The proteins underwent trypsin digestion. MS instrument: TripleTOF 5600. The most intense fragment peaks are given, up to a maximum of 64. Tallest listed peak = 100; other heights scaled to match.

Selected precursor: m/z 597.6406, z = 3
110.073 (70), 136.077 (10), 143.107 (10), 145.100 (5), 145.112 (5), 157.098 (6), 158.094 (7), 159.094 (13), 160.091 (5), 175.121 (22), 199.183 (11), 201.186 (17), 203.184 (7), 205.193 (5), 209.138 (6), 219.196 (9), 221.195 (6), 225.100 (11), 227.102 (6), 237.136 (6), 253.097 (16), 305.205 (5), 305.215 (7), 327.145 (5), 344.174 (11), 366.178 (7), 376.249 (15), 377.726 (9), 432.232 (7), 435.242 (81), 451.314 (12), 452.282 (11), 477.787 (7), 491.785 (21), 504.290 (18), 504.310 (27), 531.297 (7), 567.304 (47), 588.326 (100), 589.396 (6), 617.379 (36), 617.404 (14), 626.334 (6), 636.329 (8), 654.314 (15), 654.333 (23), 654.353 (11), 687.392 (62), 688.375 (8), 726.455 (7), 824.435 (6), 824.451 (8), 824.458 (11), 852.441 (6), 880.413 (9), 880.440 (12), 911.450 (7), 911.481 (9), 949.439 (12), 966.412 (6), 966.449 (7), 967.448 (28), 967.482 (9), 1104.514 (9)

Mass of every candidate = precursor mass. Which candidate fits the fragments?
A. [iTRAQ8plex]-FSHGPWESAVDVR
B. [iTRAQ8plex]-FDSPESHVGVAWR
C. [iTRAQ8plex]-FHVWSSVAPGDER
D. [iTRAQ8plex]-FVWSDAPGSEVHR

Best fit: B
Matched b and y ions stand at 2 for A, 13 for B, 2 for C and 5 for D.

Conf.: 99%
Peak labels:
588.326 → y5
110.073 → H immonium
687.392 → y6
567.304 → b2
654.333 → b3
175.121 → y1
159.094 → W immonium
880.440 → b5
949.439 → b6-H2O
452.282 → b1
344.174 → y2-NH3
967.482 → b6
911.481 → y8
1104.514 → b7
636.329 → b3-H2O
824.451 → y7
158.094 → y1-NH3
305.215 → whole tag
432.232 → y3
531.297 → y4
157.098 → internal VG
227.102 → internal PE
852.441 → a5
209.138 → internal HV-CO
626.334 → a3
237.136 → internal HV